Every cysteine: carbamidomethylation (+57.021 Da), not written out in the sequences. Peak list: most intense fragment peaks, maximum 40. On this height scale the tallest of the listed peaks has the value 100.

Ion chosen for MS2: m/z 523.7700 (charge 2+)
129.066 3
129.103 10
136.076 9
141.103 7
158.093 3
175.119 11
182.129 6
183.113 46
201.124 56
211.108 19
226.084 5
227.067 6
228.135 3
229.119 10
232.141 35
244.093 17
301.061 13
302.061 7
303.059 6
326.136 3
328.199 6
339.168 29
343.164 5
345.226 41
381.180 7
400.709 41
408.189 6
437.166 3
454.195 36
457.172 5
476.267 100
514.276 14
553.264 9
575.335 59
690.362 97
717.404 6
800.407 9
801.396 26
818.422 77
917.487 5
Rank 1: Q(deam)VQDVMLGR (secure, 99%)
Modified residues: deamidation on Q1
Share of listed intensity explained: 81%
Cleavages seen: 8 of 8
Neutral mass: 1045.525 Da
Matched peaks:
129.066 3 unassigned
129.103 10 unassigned
136.076 9 unassigned
141.103 7 unassigned
158.093 3 y1-NH3
175.119 11 y1
182.129 6 unassigned
183.113 46 unassigned
201.124 56 a2
211.108 19 b2-H2O
226.084 5 unassigned
227.067 6 unassigned
228.135 3 int(VQ)
229.119 10 b2
232.141 35 y2
244.093 17 int(QD)
301.061 13 unassigned
302.061 7 unassigned
303.059 6 unassigned
326.136 3 unassigned
328.199 6 y3-NH3
339.168 29 b3-H2O
343.164 5 int(VQD)
345.226 41 y3
381.180 7 unassigned
400.709 41 y7-H2O++
408.189 6 unassigned
437.166 3 unassigned
454.195 36 b4-H2O
457.172 5 unassigned
476.267 100 y4
514.276 14 unassigned
553.264 9 b5-H2O
575.335 59 y5
690.362 97 y6
717.404 6 unassigned
800.407 9 y7-H2O
801.396 26 y7-NH3
818.422 77 y7
917.487 5 y8

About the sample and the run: The sample was prepared from Homo sapiens. Fragmentation method: HCD.